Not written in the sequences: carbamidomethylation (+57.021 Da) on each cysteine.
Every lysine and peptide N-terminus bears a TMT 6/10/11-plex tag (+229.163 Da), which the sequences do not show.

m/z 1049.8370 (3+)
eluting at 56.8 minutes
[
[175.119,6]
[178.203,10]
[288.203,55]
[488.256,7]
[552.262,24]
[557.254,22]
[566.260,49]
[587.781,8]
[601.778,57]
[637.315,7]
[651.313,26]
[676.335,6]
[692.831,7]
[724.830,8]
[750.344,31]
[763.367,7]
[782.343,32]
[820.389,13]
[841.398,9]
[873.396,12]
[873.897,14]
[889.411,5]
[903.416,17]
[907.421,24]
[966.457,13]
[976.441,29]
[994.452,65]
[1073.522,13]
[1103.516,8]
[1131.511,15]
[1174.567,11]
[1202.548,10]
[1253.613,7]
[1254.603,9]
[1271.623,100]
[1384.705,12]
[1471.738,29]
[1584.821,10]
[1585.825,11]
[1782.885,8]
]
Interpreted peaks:
175.119 y1
288.203 y2
903.416 y8
1073.522 y10
1174.567 y11
1271.623 y12
1384.705 y13
1471.738 y14
1584.821 y15
488.256 b2
676.335 b4
763.367 b5
820.389 b6
907.421 b7
994.452 b8
1131.511 b9
566.260 b9++
1202.548 b10
601.778 b10++
651.313 b11++
724.830 b12++
782.343 b13++
1253.613 y12-H2O
1254.603 y12-NH3
1782.885 y17-CH4SO
889.411 b7-H2O
976.441 b8-H2O
557.254 b9-H2O++
873.396 b15-H2O++
966.457 a8
1103.516 a9
873.897 b15-H2O++ 13C
1585.825 y15 13C
Possible sequences:
  EESTSGSSHAVM[Oxidation]DISLPTGIGANEEDLR	99%
Modified residues: oxidation on M12
Chemical formula: C126[13C]4H212N35[15N]O52S
Calculated monoisotopic mass: 3146.4877 Da
Intensity explained: 88%
Backbone bonds with an ion: 19 of 27
From protein: Complement C5 (C5, P06684)
Protein positions: 1417-1444
Organism: Mus musculus
Neutral mass: 3146.489 Da
Stretches of unproven order: E1-E2, S3-T4, G19-I20, G21-D26

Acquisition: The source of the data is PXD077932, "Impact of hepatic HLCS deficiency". The sample was sourced from Mus musculus. Recorded for this sample: run type: fraction series; material: liver; genotype: Hlcs floxed; time: 24 h fasted; tmt mix: eGFP-injected control and iCre-injected Hlcs liver knockout; fraction: 11. The digestion used trypsin. Note that the data were acquired on Orbitrap Fusion Lumos with HCD fragmentation.